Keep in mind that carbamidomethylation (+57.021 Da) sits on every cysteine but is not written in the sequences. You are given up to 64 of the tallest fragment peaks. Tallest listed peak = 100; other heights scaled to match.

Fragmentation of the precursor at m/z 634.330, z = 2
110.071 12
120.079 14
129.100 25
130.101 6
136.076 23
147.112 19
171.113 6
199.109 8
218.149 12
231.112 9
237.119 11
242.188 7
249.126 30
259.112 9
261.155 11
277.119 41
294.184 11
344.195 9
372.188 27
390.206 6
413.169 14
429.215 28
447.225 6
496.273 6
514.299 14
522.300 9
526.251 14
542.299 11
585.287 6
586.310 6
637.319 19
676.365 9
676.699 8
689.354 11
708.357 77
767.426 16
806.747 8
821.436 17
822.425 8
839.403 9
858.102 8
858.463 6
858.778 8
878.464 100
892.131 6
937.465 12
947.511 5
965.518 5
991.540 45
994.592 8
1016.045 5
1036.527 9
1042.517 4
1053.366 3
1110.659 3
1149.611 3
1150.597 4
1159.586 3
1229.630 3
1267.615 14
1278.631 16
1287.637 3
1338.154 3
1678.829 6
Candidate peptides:
1. EFLGIADVEFK 0.99
Modifications: none
Elemental formula: C60H90N12O18
Share of listed intensity explained: 55%
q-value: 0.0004
Stretches of unproven order: E1-F2, V8-E9
Matched peaks:
147.112,y1
294.184,y2
522.300,y4
637.319,y5
708.357,y6
821.436,y7
878.464,y8
991.540,y9
496.273,y9 2+
277.119,b2
390.206,b3
447.225,b4
259.112,b2-H2O
372.188,b3-H2O
429.215,b4-H2O
542.299,b5-H2O
249.126,a2
171.113,int(LG)
120.079,imm. F

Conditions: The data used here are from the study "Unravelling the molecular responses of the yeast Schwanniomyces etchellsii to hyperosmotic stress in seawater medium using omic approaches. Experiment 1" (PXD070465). Schwanniomyces etchellsii was grown in freshwater-based (YPD) or seawater-based (SW-YPD) medium and sampled at different growth stages. Proteomes were compared to find molecular features behind its halotolerance. Sample conditions: organism: Schwanniomyces etchellsii; strain: CECT 11406; material: yeast cells. Protein digestion was performed with trypsin. MS instrument: TripleTOF 6600+.